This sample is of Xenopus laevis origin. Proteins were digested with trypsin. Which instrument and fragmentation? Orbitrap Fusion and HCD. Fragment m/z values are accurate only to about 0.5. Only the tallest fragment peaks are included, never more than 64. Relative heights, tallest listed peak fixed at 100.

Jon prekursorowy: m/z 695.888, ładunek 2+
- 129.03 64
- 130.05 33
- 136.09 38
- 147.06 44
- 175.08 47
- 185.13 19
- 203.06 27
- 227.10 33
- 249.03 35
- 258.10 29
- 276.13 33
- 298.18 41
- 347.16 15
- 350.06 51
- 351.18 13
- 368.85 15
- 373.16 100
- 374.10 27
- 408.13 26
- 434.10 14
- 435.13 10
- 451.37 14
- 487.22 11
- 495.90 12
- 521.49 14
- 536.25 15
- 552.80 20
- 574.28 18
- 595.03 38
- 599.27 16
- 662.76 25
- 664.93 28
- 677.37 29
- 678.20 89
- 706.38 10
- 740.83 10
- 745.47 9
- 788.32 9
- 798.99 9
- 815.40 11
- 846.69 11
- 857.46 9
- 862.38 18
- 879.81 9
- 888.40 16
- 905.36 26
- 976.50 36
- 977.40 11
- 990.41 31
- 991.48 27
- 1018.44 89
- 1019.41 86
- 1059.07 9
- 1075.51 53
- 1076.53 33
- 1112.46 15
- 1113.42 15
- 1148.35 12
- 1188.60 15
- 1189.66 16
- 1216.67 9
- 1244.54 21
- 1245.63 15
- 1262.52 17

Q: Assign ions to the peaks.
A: y1-H2O 129.03 | imm. Y 136.09 | y1 147.06 | a2 175.08 | b2-H2O 185.13 | b2 203.06 | y2-H2O 258.10 | y2 276.13 | b3-H2O 298.18 | y3 373.16 | y3 M+1 374.10 | y10++ 595.03 | y6 706.38 | y7 862.38 | b8-NH3 888.40 | b8 905.36 | y8 976.50 | y8 M+1 977.40 | b9 1018.44 | y9 1075.51 | y9 M+1 1076.53 | y10 1188.60 | a11 1216.67 | b11 1244.54 | b11 M+1 1245.63

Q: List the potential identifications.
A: TTIVNRYGLPEK
Assignment confidence: 99%